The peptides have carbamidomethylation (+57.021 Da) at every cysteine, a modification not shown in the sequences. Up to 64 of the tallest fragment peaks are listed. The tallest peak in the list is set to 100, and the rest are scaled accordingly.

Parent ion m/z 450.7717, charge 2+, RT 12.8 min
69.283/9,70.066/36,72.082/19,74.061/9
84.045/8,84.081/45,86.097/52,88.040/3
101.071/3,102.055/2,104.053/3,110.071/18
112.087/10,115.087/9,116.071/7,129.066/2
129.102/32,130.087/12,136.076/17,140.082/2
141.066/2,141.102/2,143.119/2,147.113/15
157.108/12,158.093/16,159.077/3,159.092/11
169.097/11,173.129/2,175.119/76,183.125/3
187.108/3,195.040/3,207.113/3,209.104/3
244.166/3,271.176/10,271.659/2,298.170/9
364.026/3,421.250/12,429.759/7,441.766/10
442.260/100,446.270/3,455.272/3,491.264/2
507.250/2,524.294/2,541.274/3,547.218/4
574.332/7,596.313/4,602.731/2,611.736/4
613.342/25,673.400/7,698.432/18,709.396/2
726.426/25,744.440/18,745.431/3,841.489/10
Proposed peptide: RAVQSAIR
Confidence in the match: 99%
Modified residues: none; Molecular formula: C37H69N15O11; Explained intensity: 58%; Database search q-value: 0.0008; Measured neutral mass: 899.529 Da
Labelled peaks: 72.082 immonium V | 84.045 immonium Q-17 | 86.097 immonium L/I | 101.071 immonium Q | 112.087 immonium R-17 | 141.066 int. SA-18 | 157.108 y1-18 | 158.093 y1-17 | 159.077 int. SA | 175.119 y1 | 271.176 y2-17 | 271.659 b5^2 | 298.170 b6-18^2 | 441.766 p-18^2 | 442.260 p-17^2 | 446.270 y4 | 455.272 b4 | 524.294 b5-18 | 574.332 y5 | 596.313 b6-17 | 613.342 b6 | 673.400 y6 | 698.432 a7 | 709.396 b7-17 | 726.426 b7 | 744.440 y7

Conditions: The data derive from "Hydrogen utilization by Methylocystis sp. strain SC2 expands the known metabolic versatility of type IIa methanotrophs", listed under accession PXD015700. The origin of the sample is Methylocystis hydrogenophila. The study tests whether the type IIa methanotroph Methylocystis sp. strain SC2 can use hydrogen together with methane to raise biomass and protein yield. Cultures were grown at different CH4/O2 ratios with or without added H2, and their proteomes were compared by label-free proteomics. Sample conditions: strain: SC2; material: cells. The proteins had been digested by trypsin. Data were collected on Q Exactive.